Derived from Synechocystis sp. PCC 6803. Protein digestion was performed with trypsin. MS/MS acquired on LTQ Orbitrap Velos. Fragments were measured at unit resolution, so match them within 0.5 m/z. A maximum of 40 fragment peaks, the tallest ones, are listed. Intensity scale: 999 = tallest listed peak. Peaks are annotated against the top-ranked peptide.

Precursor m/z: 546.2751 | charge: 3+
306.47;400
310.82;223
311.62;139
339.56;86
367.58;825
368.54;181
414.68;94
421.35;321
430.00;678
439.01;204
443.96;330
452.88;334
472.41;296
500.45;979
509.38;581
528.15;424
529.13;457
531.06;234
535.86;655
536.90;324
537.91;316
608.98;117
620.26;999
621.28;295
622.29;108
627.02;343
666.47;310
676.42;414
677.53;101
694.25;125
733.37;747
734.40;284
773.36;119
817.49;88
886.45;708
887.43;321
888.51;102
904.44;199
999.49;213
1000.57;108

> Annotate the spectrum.
y2 +MR = 306.47, y3 +D = 421.35, y5 +AQ = 620.26, y5²⁺ = 310.82, y6 +L = 733.37, y8²⁺ +PI = 472.41, y11²⁺ +GHD = 627.02, y12²⁺ +V = 676.42, b7 = 694.25, b9 +PI = 904.44, b9²⁺ = 452.88, b10²⁺ +L = 509.38, b12²⁺ +AQ = 608.98, b13²⁺ +D = 666.47, b8-H2O = 773.36, b10-H2O = 999.49, y5 isotope = 621.28, y6 isotope = 734.40, b10-H2O isotope = 1000.57

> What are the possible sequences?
{"EGVVGHDPILAQDMR": "99%"}

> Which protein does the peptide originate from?
NAD(P)H-quinone oxidoreductase chain 5 (ndhF, Q55429), residues 368 to 382.